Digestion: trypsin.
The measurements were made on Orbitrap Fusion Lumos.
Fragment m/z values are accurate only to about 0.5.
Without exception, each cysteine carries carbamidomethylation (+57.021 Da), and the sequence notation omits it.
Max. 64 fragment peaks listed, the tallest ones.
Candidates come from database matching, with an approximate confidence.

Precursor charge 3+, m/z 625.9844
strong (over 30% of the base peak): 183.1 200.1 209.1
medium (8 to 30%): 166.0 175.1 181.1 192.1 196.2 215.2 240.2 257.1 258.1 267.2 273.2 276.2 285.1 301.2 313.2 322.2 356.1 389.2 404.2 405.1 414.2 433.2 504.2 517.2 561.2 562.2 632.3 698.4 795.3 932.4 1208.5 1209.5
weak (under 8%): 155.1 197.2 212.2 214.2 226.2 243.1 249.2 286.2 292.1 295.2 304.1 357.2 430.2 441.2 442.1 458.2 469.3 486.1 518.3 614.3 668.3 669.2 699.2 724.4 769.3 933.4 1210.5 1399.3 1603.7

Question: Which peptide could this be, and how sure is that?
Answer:
1. AQIAHFFEHYKDLEK - secure

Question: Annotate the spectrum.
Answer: 200.1: b2, 183.1: b2-17, 258.1: y2-18, 285.1: a3, 504.2: y4, 632.3: y5, 313.2: b3, 276.2: y2, 389.2: y3, 795.3: y6, 932.4: y7, 1208.5: y9, 295.2: b3-18, 668.3: b6

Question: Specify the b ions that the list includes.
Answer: b2, b3 and b6.

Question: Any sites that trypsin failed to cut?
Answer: 1, namely after K11.